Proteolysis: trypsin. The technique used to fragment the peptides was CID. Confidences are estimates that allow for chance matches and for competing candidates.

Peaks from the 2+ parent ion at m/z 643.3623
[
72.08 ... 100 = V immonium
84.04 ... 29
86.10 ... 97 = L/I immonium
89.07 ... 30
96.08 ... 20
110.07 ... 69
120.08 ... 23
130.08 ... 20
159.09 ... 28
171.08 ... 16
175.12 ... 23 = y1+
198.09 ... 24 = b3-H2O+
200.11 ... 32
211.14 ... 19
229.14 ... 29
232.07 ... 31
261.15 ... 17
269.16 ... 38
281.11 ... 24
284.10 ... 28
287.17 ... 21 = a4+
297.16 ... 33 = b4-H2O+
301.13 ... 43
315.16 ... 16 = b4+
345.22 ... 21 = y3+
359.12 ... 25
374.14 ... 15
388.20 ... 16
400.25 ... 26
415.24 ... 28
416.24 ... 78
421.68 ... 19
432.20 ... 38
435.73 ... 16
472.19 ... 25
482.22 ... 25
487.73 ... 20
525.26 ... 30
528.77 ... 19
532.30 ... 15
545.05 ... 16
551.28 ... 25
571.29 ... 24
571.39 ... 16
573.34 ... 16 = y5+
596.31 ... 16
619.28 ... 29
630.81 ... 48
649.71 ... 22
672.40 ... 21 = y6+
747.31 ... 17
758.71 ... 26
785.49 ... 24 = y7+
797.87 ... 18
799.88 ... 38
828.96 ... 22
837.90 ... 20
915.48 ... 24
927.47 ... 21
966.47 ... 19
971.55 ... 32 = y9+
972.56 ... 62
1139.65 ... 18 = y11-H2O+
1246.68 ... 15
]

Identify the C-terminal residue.
The residue is arginine (R).

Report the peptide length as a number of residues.
Peptide length = 13 residues.

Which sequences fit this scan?
AGSVADLVEVGIR, probability 99%

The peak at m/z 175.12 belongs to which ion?
The peak at m/z 175.12 is the ion y1+, which here means the last residue (R), charge 1+.

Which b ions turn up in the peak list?
b4.

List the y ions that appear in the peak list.
y1, y3, y5, y6, y7 and y9.